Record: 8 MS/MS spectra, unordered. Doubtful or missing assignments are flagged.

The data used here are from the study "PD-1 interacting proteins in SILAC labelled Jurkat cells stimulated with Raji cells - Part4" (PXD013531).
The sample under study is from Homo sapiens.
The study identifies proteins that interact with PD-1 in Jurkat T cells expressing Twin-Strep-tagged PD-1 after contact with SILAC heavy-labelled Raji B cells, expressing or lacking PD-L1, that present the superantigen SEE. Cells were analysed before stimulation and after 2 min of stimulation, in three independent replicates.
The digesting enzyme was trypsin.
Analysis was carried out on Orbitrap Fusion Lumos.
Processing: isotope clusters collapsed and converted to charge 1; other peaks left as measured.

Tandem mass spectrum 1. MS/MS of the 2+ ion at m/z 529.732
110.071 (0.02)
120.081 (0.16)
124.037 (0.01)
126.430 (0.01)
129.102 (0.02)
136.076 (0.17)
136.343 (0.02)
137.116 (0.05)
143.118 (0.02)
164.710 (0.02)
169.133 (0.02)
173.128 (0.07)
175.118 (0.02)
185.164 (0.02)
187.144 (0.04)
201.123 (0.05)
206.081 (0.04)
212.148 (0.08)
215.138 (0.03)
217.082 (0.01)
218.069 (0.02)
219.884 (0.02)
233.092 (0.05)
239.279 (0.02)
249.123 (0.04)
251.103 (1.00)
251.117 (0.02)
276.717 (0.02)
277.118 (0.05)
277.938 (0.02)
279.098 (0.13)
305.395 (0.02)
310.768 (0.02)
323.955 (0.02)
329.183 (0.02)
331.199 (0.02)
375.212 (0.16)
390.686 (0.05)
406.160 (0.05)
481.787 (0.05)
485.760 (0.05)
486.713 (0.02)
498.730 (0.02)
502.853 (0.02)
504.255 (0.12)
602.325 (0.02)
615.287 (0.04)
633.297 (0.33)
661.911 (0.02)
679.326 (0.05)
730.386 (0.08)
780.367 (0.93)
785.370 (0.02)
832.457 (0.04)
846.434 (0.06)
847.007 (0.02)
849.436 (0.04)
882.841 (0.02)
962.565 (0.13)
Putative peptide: DYFEEYGK[+8.0142]
Estimated confidence: almost certain
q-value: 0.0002
Fragment ions: 212.15: y2 | 375.21: y3 | 504.26: y4 | 633.30: y5 | 780.37: y6 | 390.69: y6 2+ | 279.10: b2 | 137.12: y1-H2O | 615.29: y5-H2O | 251.10: a2 | 249.12: int. FE-CO | 277.12: int. FE | 406.16: int. FEE | 120.08: imm. F | 136.08: imm. Y

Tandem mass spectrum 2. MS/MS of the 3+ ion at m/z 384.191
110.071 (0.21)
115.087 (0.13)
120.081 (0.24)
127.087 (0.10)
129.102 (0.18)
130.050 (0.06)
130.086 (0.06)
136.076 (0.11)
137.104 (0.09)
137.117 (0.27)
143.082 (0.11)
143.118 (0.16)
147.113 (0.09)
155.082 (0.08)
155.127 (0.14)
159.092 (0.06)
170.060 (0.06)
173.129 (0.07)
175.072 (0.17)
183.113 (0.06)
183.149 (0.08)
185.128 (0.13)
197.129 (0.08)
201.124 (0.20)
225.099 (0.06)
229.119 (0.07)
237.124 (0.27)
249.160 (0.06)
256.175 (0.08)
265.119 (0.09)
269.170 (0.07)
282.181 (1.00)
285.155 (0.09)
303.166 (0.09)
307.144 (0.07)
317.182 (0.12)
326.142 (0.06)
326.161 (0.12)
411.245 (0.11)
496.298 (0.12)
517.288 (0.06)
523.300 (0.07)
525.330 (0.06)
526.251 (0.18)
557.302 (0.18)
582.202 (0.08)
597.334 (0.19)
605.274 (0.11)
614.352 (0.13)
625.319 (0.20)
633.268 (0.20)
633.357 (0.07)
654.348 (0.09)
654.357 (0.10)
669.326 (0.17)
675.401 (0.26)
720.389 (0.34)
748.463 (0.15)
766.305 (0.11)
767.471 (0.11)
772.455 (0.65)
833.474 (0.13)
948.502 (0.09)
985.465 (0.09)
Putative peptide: DSDLSHVQNK[+8.0142]
Estimated confidence: almost certain
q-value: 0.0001
Fragment ions: 155.13: y1 | 269.17: y2 | 496.30: y4 | 633.36: y5 | 317.18: y5 2+ | 720.39: y6 | 833.47: y7 | 948.50: y8 | 137.12: y1-H2O | 175.07: a2 | 110.07: imm. H

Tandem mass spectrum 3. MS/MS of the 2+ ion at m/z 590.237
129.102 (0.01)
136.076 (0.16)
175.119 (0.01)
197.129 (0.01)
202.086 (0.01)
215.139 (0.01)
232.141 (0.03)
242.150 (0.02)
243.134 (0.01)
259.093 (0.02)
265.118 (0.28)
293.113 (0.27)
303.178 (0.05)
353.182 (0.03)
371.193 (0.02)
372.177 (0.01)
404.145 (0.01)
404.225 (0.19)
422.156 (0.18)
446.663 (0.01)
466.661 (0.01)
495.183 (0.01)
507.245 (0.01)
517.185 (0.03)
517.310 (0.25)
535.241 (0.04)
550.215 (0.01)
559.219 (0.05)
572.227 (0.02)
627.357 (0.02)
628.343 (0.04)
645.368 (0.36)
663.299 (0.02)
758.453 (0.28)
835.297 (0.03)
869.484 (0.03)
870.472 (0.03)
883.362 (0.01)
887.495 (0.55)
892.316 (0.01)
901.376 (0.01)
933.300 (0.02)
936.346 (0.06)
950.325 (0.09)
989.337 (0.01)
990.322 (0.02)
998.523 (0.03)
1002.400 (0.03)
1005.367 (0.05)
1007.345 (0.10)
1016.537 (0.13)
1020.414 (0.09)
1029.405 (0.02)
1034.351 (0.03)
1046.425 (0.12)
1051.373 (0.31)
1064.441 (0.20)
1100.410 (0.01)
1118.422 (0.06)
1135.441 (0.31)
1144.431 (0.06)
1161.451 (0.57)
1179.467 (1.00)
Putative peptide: DYQELMNTK with a calcium ion in place of two protons (+37.947 Da) (unlocalised)
Estimated confidence: less likely
Fragment ions: 901.38: y7 | 1064.44: y8 | 129.10: y1-H2O | 883.36: y7-H2O | 1046.43: y8-H2O | 1179.47: precursor | 136.08: imm. Y

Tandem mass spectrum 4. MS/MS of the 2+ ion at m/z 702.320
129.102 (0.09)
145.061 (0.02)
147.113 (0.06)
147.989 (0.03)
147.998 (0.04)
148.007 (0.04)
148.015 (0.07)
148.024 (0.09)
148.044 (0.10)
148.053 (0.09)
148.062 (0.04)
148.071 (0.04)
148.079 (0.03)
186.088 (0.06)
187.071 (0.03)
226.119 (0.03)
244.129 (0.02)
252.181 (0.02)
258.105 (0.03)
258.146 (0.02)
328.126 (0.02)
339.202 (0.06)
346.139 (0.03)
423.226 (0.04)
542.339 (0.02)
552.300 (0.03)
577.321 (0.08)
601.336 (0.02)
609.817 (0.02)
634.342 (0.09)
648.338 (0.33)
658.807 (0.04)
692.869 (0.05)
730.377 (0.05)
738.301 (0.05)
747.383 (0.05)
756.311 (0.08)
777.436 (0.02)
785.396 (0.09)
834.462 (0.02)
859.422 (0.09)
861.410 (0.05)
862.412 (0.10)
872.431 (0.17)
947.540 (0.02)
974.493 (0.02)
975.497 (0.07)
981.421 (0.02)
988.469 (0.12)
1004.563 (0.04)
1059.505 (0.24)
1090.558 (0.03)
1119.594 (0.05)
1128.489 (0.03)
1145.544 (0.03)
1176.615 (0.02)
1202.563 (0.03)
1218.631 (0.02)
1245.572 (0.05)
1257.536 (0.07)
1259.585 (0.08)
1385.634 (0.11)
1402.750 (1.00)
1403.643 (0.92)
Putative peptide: GTGEAEEEYVGPR[+10.0083]
Estimated confidence: highly likely
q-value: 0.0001
Fragment ions: 339.20: y3 | 601.34: y5 | 730.38: y6 | 859.42: y7 | 988.47: y8 | 1059.51: y9 | 1245.57: y11 | 1403.64: precursor

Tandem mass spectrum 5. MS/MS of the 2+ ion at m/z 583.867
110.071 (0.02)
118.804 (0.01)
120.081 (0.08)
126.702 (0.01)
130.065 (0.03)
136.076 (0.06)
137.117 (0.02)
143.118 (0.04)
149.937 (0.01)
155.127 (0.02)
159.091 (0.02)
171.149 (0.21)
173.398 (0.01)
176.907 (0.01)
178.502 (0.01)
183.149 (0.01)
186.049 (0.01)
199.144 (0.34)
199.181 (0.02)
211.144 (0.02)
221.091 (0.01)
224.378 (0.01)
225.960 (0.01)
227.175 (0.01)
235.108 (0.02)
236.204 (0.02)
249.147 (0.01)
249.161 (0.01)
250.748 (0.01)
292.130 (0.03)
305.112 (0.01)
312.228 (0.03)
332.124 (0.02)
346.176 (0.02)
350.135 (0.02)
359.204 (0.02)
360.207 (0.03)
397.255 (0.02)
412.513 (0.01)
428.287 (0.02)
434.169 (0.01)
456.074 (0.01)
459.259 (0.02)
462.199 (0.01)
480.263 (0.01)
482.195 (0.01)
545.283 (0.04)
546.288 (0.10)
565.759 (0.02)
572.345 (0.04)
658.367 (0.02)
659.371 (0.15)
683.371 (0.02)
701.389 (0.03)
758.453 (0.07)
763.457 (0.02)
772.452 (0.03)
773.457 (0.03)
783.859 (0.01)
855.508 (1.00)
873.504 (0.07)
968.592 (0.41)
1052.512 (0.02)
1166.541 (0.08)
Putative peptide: VVLPTFILEK[+8.0142]
Estimated confidence: highly likely
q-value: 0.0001
Fragment ions: 155.13: y1 | 397.26: y3 | 758.45: y6 | 855.51: y7 | 968.59: y8 | 199.14: b2 | 312.23: b3 | 137.12: y1-H2O | 171.15: a2 | 183.15: int. LP-CO | 199.18: int. IL-CO | 211.14: int. LP | 227.18: int. IL | 346.18: int. PTF | 459.26: int. LPTF | 572.35: int. PTFIL | 701.39: int. PTFILE | 120.08: imm. F

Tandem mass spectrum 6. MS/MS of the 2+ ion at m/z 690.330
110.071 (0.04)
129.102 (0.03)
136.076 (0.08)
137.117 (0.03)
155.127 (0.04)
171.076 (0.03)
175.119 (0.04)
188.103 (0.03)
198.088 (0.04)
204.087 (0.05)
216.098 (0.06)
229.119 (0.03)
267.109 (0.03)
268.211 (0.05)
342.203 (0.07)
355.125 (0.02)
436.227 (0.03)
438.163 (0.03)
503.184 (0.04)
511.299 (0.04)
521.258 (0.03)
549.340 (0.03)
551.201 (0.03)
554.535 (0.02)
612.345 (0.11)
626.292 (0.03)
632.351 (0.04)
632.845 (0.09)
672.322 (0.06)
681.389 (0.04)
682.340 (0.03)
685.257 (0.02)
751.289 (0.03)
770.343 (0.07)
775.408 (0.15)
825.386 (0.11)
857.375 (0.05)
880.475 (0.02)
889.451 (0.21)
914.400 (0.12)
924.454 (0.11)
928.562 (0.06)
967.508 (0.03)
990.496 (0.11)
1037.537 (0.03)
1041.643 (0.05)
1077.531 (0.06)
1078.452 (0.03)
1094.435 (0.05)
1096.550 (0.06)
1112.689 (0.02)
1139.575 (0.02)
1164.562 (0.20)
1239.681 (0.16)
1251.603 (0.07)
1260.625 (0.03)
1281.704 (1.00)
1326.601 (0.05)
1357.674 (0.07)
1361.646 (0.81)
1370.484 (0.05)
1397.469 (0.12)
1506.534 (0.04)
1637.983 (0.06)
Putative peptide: QSSSTNYTNELK[+8.0142]
Estimated confidence: almost certain
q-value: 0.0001
Fragment ions: 155.13: y1 | 268.21: y2 | 511.30: y4 | 612.35: y5 | 775.41: y6 | 889.45: y7 | 990.50: y8 | 1077.53: y9 | 1164.56: y10 | 1251.60: y11 | 216.10: b2 | 137.12: y1-H2O | 436.23: y7-H2O 2+ | 198.09: b2-H2O | 751.29: b7-NH3 | 1094.44: b10-H2O | 188.10: a2 | 136.08: imm. Y

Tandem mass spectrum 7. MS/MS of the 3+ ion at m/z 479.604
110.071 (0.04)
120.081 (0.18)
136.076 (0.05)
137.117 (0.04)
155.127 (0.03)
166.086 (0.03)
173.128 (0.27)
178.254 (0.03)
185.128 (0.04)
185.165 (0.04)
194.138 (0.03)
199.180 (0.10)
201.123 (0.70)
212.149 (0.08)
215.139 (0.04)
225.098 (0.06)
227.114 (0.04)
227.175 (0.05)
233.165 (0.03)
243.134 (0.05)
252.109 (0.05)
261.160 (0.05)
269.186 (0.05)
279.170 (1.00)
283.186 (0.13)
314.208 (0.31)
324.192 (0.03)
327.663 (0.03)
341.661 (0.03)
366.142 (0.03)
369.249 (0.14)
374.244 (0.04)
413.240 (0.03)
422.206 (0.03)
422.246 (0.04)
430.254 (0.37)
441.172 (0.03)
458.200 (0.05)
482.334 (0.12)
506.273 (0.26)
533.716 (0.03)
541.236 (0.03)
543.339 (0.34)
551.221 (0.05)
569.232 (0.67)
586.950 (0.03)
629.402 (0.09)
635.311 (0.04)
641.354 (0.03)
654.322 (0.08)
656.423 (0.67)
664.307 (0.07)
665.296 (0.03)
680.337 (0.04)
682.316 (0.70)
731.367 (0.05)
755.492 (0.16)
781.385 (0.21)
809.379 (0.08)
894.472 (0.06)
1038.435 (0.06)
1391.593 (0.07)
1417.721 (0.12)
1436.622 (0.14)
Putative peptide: SHTDQLVLIFAGK[+8.0142]
Estimated confidence: almost certain
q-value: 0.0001
Fragment ions: 155.13: y1 | 212.15: y2 | 283.19: y3 | 430.25: y4 | 543.34: y5 | 656.42: y6 | 755.49: y7 | 225.10: b2 | 441.17: b4 | 569.23: b5 | 682.32: b6 | 341.66: b6 2+ | 781.39: b7 | 894.47: b8 | 137.12: y1-H2O | 194.14: y2-H2O | 551.22: b5-H2O | 664.31: b6-H2O | 665.30: b6-NH3 | 541.24: a5 | 654.32: a6 | 199.18: int. LI-CO | 227.18: int. LI | 233.17: int. IF-CO | 261.16: int. IF | 374.24: int. LIF | 110.07: imm. H | 120.08: imm. F

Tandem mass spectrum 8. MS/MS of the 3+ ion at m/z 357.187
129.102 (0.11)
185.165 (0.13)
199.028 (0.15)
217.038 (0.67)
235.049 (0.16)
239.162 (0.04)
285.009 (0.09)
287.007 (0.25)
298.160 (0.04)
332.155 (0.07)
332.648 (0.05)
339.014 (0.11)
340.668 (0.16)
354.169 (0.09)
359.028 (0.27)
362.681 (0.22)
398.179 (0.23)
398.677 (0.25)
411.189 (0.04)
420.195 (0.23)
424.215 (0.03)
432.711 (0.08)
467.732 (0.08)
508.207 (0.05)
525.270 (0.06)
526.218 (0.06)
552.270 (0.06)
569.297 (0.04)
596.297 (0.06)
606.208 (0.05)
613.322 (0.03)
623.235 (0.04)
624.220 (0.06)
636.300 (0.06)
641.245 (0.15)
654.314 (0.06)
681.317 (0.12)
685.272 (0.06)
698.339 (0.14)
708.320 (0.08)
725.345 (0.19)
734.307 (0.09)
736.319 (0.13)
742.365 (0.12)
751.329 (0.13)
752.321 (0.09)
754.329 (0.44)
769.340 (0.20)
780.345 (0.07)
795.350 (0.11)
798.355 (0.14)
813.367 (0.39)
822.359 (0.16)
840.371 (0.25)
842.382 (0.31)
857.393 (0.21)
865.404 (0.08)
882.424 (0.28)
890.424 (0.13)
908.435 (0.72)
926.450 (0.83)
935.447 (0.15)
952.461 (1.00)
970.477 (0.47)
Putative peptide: unknown